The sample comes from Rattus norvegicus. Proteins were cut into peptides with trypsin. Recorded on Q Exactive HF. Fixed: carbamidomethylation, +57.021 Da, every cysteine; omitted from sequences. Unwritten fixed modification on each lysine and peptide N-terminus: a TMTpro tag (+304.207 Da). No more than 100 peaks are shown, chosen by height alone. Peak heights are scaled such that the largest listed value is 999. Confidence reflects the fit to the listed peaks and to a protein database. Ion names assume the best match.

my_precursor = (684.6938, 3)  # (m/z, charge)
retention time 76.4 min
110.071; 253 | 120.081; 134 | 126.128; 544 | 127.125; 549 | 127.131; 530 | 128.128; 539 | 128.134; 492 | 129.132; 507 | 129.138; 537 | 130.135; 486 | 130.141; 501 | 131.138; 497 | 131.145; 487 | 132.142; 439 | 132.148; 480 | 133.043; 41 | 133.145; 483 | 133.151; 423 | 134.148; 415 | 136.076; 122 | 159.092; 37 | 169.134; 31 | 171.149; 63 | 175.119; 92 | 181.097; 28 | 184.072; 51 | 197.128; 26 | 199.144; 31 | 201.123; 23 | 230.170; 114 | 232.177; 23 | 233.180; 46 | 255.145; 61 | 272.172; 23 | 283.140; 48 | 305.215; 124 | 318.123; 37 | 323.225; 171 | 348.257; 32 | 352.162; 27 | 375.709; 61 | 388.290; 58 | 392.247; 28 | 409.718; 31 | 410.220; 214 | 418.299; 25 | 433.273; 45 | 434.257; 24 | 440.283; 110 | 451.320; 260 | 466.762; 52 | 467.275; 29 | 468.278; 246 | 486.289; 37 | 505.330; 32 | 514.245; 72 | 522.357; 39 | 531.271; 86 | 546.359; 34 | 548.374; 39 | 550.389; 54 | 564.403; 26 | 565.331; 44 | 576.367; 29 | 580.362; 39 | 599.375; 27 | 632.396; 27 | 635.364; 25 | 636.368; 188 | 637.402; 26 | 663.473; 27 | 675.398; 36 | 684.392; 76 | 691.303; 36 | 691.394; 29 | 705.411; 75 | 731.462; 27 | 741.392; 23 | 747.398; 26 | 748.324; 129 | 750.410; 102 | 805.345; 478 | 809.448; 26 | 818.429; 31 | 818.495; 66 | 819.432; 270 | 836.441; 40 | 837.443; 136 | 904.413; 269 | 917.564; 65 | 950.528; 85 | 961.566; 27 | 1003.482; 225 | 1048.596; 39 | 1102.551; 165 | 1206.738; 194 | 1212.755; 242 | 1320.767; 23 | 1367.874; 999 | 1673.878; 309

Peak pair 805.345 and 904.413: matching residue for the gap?
The interval measures 99.068 and matches valine (V), residue mass 99.068.

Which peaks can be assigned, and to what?
175.119 y1
531.271 y4
691.303 y5
748.324 y6
805.345 y7
904.413 y8
1003.482 y9
1102.551 y10
468.278 b1
565.331 b2
636.368 b3
750.410 b4
837.443 b5
950.528 b6
318.123 y2-NH3
514.245 y4-NH3
819.432 b5-H2O
440.283 a1
809.448 a5
283.140 int PAN
133.043 imm C(cam)
136.076 imm Y
305.215 cleaved tag
126.128 reporter
127.125 reporter
127.131 reporter
128.128 reporter
128.134 reporter
129.132 reporter
129.138 reporter
130.135 reporter
130.141 reporter
131.138 reporter
131.145 reporter
132.142 reporter
132.148 reporter
133.145 reporter
133.151 reporter
134.148 reporter

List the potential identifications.
YPANSIVVVGGCPVCR (high)

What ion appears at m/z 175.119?
Assignment for m/z 175.119: y1, i.e. the last residue (R), charge 1+.